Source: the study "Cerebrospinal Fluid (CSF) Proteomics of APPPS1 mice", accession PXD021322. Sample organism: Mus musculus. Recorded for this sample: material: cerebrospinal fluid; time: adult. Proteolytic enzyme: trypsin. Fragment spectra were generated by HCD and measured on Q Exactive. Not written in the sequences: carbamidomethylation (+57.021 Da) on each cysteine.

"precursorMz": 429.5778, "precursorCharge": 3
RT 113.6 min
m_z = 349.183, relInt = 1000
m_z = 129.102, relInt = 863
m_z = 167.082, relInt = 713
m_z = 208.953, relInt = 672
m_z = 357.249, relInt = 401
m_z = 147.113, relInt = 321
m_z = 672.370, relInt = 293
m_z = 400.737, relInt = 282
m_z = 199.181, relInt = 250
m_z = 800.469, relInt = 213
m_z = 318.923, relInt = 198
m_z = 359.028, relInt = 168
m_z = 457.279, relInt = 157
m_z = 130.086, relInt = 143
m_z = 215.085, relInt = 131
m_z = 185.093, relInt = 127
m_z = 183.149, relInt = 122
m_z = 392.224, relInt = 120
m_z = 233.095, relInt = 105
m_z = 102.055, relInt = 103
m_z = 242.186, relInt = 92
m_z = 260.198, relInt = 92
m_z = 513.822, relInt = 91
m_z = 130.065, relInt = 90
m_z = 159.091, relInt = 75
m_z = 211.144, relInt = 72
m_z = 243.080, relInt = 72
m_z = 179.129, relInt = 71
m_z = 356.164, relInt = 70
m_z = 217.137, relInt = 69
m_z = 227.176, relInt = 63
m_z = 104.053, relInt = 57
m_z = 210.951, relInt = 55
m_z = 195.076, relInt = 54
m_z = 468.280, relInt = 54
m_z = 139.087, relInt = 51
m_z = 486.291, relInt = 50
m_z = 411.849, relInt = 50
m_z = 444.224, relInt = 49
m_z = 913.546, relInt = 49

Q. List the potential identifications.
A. EMIIKWEPLK
How sure: 0.99
Could also be: nothing close

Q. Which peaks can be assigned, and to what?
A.
102.055 a1
104.053 Imm-M
129.102 y1-H2O
130.086 y1-NH3
147.113 y1
159.091 Imm-W
179.129 y3 2+
233.095 a2
242.186 y2-H2O
243.080 b2-H2O
260.198 y2
356.164 b3-H2O
357.249 y3
392.224 y6-NH3 2+
400.737 y6 2+
444.224 internal KWE
457.279 y7 2+
468.280 y4-H2O
486.291 y4
513.822 y8 2+
672.370 y5
800.469 y6
913.546 y7